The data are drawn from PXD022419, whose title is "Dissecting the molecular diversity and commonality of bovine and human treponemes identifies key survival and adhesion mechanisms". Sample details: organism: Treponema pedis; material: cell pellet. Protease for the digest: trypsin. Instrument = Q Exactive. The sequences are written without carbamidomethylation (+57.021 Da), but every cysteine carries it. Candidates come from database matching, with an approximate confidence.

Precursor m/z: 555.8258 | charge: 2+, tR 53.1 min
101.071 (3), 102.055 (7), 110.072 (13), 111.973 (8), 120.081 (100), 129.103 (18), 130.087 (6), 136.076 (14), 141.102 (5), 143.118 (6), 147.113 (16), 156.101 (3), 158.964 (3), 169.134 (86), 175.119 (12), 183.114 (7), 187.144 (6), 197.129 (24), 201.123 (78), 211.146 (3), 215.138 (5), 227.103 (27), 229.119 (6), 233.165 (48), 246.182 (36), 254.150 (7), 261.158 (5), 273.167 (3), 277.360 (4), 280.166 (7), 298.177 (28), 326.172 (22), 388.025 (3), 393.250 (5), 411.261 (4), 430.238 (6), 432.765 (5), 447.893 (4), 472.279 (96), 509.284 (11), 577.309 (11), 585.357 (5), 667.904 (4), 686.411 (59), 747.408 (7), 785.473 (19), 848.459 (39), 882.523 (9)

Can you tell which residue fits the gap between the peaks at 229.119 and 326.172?
The residue matching the gap of 97.053 is proline (P), residue mass 97.053.

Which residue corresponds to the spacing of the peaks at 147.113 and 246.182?
Peak-to-peak difference 99.069; matches valine (V), residue mass 99.068.

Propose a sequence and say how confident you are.
DLPVTLPEVK
Posterior probability: 0.99

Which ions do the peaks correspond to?
472.279 (y4) | 169.134 (int(PV-CO)) | 201.123 (a2) | 686.411 (y6) | 246.182 (y2) | 298.177 (a3) | 227.103 (int(PE)) | 197.129 (int(PV)) | 326.172 (b3) | 785.473 (y7) | 129.103 (y1-H2O) | 147.113 (y1) | 882.523 (y8) | 102.055 (E immonium) | 229.119 (b2) | 187.144 (int(TL-CO)) | 130.087 (y1-NH3) | 585.357 (y5) | 432.765 (y8-H2O^2) | 215.138 (int(TL)) | 411.261 (int(LPVT)) | 211.146 (int(LP))

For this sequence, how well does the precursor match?
Expected m/z 555.8239; deviation +3.4 ppm.